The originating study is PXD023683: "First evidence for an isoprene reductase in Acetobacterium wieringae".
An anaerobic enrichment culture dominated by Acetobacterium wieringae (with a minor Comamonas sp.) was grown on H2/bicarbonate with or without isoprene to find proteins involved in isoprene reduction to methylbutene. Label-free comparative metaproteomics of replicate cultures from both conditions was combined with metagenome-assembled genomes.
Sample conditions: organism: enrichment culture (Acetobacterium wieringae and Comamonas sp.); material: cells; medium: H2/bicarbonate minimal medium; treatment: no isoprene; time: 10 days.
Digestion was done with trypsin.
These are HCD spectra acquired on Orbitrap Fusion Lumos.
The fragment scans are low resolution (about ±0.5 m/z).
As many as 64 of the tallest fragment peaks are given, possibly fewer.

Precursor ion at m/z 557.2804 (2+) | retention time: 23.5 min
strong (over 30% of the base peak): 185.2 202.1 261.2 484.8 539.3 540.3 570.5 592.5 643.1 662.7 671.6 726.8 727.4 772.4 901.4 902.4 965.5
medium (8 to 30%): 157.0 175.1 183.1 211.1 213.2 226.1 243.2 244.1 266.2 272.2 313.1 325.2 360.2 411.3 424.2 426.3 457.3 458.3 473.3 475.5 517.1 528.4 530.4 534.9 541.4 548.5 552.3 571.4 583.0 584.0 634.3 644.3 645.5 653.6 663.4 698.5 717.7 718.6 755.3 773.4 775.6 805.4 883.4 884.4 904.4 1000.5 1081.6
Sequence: LVEEDAANPR
Confidence: secure, 99%
Formula: C46H76N14O18
Bond coverage: 8 of 9
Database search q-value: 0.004
Observed mass: 1112.546 Da
Fragment matches: y1-H2O at 157.0 | y1 at 175.1 | a2 at 185.2 | b2 at 213.2 | y2 at 272.2 | y4 at 457.3 | y5 at 528.4 | prec-H2O 2+ at 548.5 | y6 at 643.1 | y7 at 772.4 | y7 13C at 773.4 | y8-H2O at 883.4 | y8-H2O 13C at 884.4 | y8 at 901.4 | y8 13C at 902.4 | y9 at 1000.5